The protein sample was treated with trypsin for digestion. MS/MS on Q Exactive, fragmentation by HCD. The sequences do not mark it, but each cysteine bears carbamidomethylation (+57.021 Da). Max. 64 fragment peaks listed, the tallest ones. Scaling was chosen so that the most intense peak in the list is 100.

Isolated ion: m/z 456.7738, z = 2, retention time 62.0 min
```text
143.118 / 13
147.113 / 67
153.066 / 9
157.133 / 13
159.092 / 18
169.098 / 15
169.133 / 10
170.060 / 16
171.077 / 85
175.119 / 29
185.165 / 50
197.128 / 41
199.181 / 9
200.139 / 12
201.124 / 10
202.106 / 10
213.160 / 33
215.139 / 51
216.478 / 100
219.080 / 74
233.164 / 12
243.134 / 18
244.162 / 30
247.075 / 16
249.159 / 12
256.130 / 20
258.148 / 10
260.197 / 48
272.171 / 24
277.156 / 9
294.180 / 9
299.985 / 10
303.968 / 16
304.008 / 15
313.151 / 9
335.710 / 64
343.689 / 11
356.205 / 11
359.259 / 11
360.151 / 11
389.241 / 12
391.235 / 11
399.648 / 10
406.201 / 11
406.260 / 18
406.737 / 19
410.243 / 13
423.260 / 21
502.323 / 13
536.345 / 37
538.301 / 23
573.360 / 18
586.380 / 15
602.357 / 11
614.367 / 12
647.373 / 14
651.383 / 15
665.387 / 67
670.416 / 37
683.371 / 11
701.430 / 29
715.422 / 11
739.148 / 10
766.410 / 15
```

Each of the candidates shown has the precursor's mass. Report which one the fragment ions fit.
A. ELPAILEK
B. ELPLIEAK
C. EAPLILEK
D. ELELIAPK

A, namely ELPAILEK. Matched b and y ions stand at 7 for A, 5 for B, 3 for C and 5 for D.

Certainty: 0.95
Fragment assignments: 147.113: y1; 389.241: y3; 502.323: y4; 573.360: y5; 670.416: y6; 335.710: y6(2+); 243.134: b2; 258.148: y2-H2O; 215.139: a2